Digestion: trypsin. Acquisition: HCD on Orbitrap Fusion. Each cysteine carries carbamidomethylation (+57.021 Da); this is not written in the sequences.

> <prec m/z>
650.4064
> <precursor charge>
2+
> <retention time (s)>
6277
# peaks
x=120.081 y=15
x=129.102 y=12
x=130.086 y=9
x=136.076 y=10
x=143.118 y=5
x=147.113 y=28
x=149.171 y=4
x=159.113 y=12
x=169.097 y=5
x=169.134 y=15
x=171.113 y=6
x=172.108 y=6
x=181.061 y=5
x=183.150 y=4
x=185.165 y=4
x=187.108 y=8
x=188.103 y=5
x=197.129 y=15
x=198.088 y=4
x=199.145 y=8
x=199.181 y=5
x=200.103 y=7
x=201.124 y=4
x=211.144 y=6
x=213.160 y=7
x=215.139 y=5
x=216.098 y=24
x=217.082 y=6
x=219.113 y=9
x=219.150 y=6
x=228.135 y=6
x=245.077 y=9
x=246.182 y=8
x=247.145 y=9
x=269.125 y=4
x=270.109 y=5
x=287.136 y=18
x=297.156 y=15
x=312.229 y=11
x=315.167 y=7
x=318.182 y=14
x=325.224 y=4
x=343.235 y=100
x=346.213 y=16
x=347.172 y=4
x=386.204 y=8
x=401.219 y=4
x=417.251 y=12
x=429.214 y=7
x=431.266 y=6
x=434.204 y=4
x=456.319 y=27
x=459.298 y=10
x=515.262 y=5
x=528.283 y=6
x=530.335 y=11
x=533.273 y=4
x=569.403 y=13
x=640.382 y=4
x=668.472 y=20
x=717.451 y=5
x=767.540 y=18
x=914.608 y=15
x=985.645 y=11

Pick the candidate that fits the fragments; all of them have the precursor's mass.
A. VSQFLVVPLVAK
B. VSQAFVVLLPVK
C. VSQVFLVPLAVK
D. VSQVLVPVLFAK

B. How many b and y ions match? 4 for A, 13 for B, 5 for C and 4 for D.

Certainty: 0.99
What each peak is: imm. F at 120.081, y(1)-H2O at 129.102, y(1)-NH3 at 130.086, y(1) at 147.113, a(2) at 159.113, b(2)-H2O at 169.097, int(PV-CO) at 169.134, int(QA-CO) at 172.108, int(LP-CO) at 183.150, int(VL-CO) at 185.165, b(2) at 187.108, int(SQ-CO) at 188.103, int(PV) at 197.129, int(SQ-H2O) at 198.088, int(VV) at 199.145, int(QA) at 200.103, int(LP) at 211.144, int(VL) at 213.160, int(SQ) at 216.098, int(AF) at 219.113, int(FV-CO) at 219.150, y(2) at 246.182, int(FV) at 247.145, int(SQA-H2O) at 269.125, int(SQA) at 287.136, b(3)-H2O at 297.156, int(VVL) at 312.229, b(3) at 315.167, int(AFV) at 318.182, y(3)-H2O at 325.224, y(3) at 343.235, int(FVV) at 346.213, int(QAF) at 347.172, b(4) at 386.204, int(AFVV) at 417.251, int(SQAF) at 434.204, y(4) at 456.319, int(FVVL) at 459.298, b(5)-H2O at 515.262, b(5) at 533.273, y(5) at 569.403, y(6) at 668.472, y(7) at 767.540, y(8) at 914.608, y(9) at 985.645